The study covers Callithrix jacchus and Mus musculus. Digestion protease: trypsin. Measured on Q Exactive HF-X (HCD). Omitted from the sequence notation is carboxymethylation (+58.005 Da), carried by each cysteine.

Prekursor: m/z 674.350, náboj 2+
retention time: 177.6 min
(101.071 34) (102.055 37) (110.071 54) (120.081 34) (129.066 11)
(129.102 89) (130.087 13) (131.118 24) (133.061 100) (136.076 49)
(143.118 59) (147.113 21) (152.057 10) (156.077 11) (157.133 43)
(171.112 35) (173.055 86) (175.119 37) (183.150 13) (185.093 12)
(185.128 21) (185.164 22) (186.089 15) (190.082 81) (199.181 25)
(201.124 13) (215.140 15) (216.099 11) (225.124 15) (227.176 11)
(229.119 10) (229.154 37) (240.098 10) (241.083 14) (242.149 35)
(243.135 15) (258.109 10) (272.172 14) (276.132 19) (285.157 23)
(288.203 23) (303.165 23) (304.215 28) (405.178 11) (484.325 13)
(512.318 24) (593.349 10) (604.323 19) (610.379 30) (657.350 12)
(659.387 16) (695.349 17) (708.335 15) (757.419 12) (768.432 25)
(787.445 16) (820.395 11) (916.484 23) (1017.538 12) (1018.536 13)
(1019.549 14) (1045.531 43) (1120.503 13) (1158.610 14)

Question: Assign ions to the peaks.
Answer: 133.061 y1 +N; 190.082 y2 +G; 303.165 y3 +L; 512.318 b5; 659.387 b6 +F; 787.445 b7 +Q; 916.484 b8 +E; 1045.531 b9 +E; 1158.610 b10 +L; 173.055 y2-NH3; 285.157 y3-H2O; 484.325 a5; 1017.538 a9; 405.178 FQE internal; 101.071 imm(Q); 102.055 imm(E); 120.081 imm(F); 1018.536 a9 13C

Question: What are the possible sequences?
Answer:
* KVGQVFQEELGN - 0.99